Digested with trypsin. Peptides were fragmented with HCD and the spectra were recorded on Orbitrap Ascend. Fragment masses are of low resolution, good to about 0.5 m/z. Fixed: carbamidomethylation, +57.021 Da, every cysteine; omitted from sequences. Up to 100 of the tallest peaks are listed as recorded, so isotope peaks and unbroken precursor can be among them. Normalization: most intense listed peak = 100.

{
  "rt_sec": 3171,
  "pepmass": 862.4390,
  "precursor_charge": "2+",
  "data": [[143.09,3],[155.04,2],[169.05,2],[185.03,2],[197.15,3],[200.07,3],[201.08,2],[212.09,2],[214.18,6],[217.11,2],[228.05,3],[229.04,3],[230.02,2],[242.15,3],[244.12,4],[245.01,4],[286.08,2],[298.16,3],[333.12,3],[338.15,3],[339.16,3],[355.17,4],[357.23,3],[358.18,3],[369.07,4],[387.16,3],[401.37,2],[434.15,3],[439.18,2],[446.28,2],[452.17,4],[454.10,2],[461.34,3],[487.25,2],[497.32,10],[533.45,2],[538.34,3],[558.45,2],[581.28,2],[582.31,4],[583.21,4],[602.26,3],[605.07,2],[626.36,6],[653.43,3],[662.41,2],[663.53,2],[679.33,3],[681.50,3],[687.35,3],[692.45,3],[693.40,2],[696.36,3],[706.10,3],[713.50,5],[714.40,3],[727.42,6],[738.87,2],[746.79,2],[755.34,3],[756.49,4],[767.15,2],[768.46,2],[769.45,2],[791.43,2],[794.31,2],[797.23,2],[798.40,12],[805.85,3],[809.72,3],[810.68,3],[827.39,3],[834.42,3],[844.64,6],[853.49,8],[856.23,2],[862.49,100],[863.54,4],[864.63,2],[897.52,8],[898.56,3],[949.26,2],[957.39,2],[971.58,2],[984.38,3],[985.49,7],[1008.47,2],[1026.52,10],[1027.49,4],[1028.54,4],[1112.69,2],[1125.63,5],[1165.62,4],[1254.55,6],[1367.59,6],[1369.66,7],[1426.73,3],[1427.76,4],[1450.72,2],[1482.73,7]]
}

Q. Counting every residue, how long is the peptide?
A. The peptide is 16 residues long.

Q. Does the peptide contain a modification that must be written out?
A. Yes; a heavy SILAC label on R16.

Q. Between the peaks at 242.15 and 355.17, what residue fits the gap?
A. Spacing 113.02 -> leucine or isoleucine (L/I), residue mass 113.08.

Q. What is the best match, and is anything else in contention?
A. QLLDEVEVATEPAGSR(+10)
Confidence: 99%
Not ruled out: -

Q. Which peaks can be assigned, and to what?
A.
798.40,y8
497.32,y5
1026.52,y10
853.49,prec-H2O^2+
897.52,y9
1482.73,y14
1369.66,y13
727.42,y7
626.36,y6
1254.55,y12
214.18,a2
1125.63,y11
452.17,b4-H2O
355.17,b3
582.31,b5-NH3
1027.49,y10 M+1
338.15,b3-NH3
242.15,b2
827.39,b7
185.03,y1
581.28,b5-H2O
1008.47,y10-H2O

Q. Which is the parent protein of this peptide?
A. Immunoglobulin-binding protein 1 (IGBP1, P78318), residues 21 to 36.

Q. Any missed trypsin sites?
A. The peptide contains none.

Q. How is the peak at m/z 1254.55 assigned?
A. Ion y12 is the peak at m/z 1254.55: the last 12 residues (EVEVATEPAGSR), charge 1+.